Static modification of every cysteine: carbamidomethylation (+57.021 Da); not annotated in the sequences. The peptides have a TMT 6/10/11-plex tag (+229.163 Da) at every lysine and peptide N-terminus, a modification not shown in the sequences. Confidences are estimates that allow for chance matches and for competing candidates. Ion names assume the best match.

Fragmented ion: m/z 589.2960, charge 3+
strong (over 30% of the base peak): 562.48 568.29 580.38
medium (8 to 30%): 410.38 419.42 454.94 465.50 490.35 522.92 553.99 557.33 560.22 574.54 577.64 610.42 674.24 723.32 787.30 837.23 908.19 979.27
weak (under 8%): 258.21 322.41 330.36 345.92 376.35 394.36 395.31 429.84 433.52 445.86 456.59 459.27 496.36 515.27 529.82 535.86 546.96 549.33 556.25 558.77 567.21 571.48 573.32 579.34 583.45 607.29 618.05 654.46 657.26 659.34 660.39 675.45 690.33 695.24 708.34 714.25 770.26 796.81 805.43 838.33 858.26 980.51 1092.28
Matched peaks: y3 +HM(ox)R 459.27, y4 +T 560.22, y5 +N 674.24, y6 +L 787.30, y6^2 394.36, y7 +A 858.26, y7^2 429.84, y8^2 +A 465.50, y9^2 +E 529.82, y10^2 +T 580.38, b3 +TFE 607.29, b4 +T 708.34, b5 +E 837.23, b5^2 419.42, b6 +A 908.19, b6^2 454.94, b7 +A 979.27, b7^2 490.35, b10^2 +LNT 654.46, b11^2 +H 723.32, b4-H2O 690.33, a3 579.34, b5 13C 838.33
Leading candidate: TFETEAALNTHM(ox)R
ID confidence: secure
Modified residues: oxidation on M12 | Precursor mass error: -0.3 ppm | Protein match: Zinc finger protein 532 (ZNF532, Q9HCE3) | Protein positions: 1272-1284 | Taxon: Homo sapiens | Measured neutral mass: 1764.866 Da

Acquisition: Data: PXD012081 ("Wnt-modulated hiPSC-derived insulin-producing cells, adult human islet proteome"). Organism of origin: Homo sapiens. Conditions of this sample: run type: fraction series; material: hiPSC-derived pancreatic endocrine cells and adult pancreatic islets (mixed in TMT pool); extract: basic pH reversed-phase peptide fraction. Proteolysis was carried out with trypsin. Fragmentation by CID; spectra measured on Orbitrap Fusion. MS2 resolution: low (0.5 m/z tolerance).